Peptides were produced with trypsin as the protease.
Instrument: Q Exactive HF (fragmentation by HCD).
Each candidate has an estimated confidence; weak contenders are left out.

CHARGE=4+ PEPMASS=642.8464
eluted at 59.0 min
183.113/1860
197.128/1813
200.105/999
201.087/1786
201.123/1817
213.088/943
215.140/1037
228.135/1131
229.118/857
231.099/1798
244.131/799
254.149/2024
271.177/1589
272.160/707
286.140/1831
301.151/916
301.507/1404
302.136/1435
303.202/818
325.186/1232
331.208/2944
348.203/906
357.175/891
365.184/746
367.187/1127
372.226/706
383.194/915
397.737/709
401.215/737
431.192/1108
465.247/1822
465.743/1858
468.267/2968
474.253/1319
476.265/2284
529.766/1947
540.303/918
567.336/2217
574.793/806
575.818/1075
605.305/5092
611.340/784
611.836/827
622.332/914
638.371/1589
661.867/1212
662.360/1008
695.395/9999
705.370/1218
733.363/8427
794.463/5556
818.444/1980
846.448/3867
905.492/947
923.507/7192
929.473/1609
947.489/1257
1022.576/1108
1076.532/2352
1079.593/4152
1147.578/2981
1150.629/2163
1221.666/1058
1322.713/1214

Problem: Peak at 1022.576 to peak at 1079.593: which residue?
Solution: Spacing 57.017 -> glycine (G), residue mass 57.021.

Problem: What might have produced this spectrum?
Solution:
- RFTAEQLTEAVTAAGVEVGAVHGVR	0.99

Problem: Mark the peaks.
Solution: 183.113 (internal VT-H2O), 197.128 (internal LT-H2O), 200.105 (internal AAG), 201.087 (internal AE), 201.123 (internal VT), 213.088 (internal TE-H2O), 215.140 (internal LT), 228.135 (internal AGV), 229.118 (internal VE), 231.099 (internal TE), 244.131 (internal TAA), 254.149 (internal AVT-H2O), 272.160 (internal AVT), 286.140 (internal GVE), 301.151 (internal TAAG), 302.136 (internal TAE), 331.208 (y3), 348.203 (y7++), 357.175 (internal AGVE), 367.187 (b6++), 397.737 (y8++), 465.247 (b8-H2O++), 465.743 (b8-NH3++), 468.267 (y4), 474.253 (b8++), 476.265 (b4), 529.766 (b9-H2O++), 540.303 (y11++), 567.336 (y5), 575.818 (y12++), 605.305 (b5), 611.340 (y13++), 611.836 (y13++ isotope), 638.371 (y6), 661.867 (y14++), 695.395 (y7), 705.370 (a6), 733.363 (b6), 794.463 (y8), 846.448 (b7), 905.492 (y9-H2O), 923.507 (y9), 929.473 (b8-H2O), 947.489 (b8), 1022.576 (y10), 1076.532 (b9), 1079.593 (y11), 1147.578 (b10), 1150.629 (y12), 1221.666 (y13), 1322.713 (y14)

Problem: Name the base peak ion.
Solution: The ion observed at m/z 695.395 is y7. It represents the last 7 residues (GAVHGVR), charge 1+.